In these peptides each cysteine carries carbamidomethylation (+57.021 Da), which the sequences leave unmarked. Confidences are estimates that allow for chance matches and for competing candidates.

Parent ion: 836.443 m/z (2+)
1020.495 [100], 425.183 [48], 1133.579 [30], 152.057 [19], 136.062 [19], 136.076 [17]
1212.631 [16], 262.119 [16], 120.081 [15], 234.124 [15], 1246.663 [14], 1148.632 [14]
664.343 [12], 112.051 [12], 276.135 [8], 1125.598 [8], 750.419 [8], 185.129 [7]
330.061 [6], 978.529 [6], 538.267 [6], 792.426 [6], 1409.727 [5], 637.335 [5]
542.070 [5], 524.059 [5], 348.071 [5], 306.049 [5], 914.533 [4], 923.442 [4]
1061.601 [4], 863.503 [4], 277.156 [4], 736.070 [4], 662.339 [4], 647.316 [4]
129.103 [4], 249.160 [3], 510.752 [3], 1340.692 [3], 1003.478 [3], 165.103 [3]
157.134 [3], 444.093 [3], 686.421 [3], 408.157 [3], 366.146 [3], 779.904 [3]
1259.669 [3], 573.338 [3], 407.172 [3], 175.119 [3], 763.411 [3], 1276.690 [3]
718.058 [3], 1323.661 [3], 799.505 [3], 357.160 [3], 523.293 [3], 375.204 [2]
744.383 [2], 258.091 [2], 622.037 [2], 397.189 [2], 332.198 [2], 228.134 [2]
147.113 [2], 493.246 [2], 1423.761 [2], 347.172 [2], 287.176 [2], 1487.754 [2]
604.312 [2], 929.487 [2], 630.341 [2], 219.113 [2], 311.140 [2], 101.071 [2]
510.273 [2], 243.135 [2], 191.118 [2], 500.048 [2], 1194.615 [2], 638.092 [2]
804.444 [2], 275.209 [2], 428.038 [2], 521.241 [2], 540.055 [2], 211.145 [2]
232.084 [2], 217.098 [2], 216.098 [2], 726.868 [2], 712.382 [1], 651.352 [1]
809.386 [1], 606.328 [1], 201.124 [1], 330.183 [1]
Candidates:
- IAFQSFDILNTM[+15.9949]KK (99%)
Modifications: oxidation on M12 | Chemical formula: C76H122N18O22S | Theoretical neutral mass: 1670.8702 Da | Intensity explained: 24% | Measured neutral mass: 1670.871 Da
Matched peaks: 1212.631 [y10+], 120.081 [Imm-F], 1148.632 [y10-CH4SO+], 1125.598 [y9+], 750.419 [y6+], 185.129 [b2+], 978.529 [y8+], 637.335 [y5+], 914.533 [y8-CH4SO+], 1061.601 [y9-CH4SO+], 863.503 [y7+], 662.339 [y11-NH3++], 129.103 [y1-H2O+], 1340.692 [y11+], 157.134 [a2+], 686.421 [y6-CH4SO+], 779.904 [y13++], 573.338 [y5-CH4SO+], 1276.690 [y11-CH4SO+], 1323.661 [y11-NH3+], 799.505 [y7-CH4SO+], 523.293 [y4+], 744.383 [y12++], 332.198 [b3+], 147.113 [y1+], 1423.761 [y12-CH4SO+], 1487.754 [y12+], 101.071 [Imm-Q], 1194.615 [y10-H2O+], 804.444 [prec-CH4SO++], 275.209 [y2+], 712.382 [y12-CH4SO++], 809.386 [b7+]

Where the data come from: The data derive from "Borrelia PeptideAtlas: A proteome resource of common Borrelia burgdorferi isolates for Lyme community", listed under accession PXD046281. The sample is from Borreliella burgdorferi. The sample: run type: fraction series; strain: B31-5A4; extract: total proteome, high pH reversed-phase fractionation; fraction: fraction 2.